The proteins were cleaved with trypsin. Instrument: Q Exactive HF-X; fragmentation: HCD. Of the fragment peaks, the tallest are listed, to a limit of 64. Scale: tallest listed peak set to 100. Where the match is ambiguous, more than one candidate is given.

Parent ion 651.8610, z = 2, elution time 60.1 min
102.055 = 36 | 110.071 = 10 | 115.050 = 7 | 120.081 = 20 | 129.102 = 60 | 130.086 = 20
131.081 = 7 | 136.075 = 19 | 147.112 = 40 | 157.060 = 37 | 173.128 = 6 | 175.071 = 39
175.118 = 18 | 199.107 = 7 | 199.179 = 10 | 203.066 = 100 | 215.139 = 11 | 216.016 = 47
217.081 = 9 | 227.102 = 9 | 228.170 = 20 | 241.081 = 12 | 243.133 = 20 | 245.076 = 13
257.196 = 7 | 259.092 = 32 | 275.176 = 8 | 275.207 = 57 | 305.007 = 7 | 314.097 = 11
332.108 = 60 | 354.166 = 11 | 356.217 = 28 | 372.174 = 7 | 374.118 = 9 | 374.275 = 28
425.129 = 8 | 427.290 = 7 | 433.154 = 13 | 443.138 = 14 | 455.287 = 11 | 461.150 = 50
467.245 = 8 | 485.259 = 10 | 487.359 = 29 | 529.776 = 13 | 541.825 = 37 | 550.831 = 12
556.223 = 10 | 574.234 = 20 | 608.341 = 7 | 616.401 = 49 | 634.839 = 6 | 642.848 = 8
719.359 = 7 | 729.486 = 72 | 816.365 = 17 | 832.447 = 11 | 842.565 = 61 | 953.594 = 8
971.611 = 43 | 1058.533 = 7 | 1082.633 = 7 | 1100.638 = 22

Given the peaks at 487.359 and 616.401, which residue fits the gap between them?
Gap: 129.042 | Match: glutamate (E) | Residue mass: 129.043

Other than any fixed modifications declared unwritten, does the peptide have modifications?
None to report.

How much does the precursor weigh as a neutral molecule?
1301.707 Da, where the mass equals 2 times (m/z − 1.00728).

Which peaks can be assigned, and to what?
{"y1 +K": 147.112, "y2 +K": 275.207, "y3 +V": 374.275, "y4 +I": 487.359, "y5 +E": 616.401, "y6 +L": 729.486, "y7 +L": 842.565, "y8 +E": 971.611, "y9++ +E": 550.831, "y10++ +D": 608.341, "b2 +SD": 203.066, "b3 +E": 332.108, "b4 +E": 461.150, "b5 +L": 574.234, "b7 +LE": 816.365, "y1-H2O": 129.102, "y1-NH3": 130.086, "y2-H2O": 257.196, "y8-H2O": 953.594, "y9-H2O": 1082.633, "y9-H2O++": 541.825, "b3-H2O": 314.097, "b4-H2O": 443.138, "b5-H2O": 556.223, "a2": 175.071, "a4": 433.154, "precursor-H2O++": 642.848, "internal EL-CO": 215.139, "internal DE-CO": 217.081, "internal VK": 228.170, "internal EE-H2O": 241.081, "internal EL": 243.133, "internal DE": 245.076, "internal EE": 259.092, "internal EEL-H2O": 354.166, "internal ELL": 356.217, "internal EEL": 372.174, "internal DEE": 374.118, "internal LEIV": 455.287, "internal EELL": 485.259, "immonium E": 102.055}

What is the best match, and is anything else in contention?
SDEELLEIVKK
Confidence in the match: 0.99

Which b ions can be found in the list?
b2, b3, b4, b5 and b7.

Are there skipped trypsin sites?
The enzyme failed to cut after K10, giving a count of 1.

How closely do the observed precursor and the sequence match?
Since the calculated m/z is 651.8612, the error works out to -0.3 ppm.

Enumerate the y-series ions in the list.
y1, y2, y3, y4, y5, y6, y7, y8, y9 and y10.